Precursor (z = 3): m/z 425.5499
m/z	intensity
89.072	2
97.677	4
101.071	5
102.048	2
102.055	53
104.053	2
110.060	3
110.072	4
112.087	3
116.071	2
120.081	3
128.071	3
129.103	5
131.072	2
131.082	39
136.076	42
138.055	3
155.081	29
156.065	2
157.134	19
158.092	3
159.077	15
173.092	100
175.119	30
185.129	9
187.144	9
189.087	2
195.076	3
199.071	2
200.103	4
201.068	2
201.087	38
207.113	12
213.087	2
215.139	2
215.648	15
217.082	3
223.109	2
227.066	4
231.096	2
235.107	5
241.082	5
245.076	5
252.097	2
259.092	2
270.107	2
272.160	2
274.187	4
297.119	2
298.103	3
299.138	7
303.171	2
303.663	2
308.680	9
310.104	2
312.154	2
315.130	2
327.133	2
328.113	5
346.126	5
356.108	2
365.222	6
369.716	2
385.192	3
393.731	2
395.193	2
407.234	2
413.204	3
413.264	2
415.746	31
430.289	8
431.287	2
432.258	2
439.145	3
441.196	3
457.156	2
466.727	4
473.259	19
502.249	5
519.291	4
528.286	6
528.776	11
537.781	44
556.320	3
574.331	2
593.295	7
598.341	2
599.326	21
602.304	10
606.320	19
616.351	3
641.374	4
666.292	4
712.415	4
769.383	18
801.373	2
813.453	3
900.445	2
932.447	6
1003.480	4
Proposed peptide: SALAYYSSKER [fairly high]
Mods: none
Formula: C56H87N15O19
Calculated mass: 1273.6303 Da
Error: -1.9 ppm
Explained intensity: 30%
Cleavages seen: 8 of 10
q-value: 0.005
Precursor neutral mass: 1273.628 Da
Assigned peaks: 175.119 (y(1)+) | 432.258 (y(3)+) | 519.291 (y(4)+) | 606.320 (y(5)+) | 303.663 (y(5)++) | 769.383 (y(6)+) | 385.192 (y(6)++) | 932.447 (y(7)+) | 466.727 (y(7)++) | 1003.480 (y(8)+) | 502.249 (y(8)++) | 159.077 (b(2)+) | 272.160 (b(3)+) | 158.092 (y(1)-NH3+) | 131.082 (a(2)+) | 102.055 (E immonium) | 112.087 (R-NH3 immonium) | 136.076 (Y immonium)

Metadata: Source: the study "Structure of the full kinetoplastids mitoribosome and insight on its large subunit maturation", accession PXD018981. Species in the dataset: Leishmania tarentolae and Trypanosoma cruzi cruzi. Digest: trypsin. Recorded with HCD fragmentation (instrument: Q Exactive).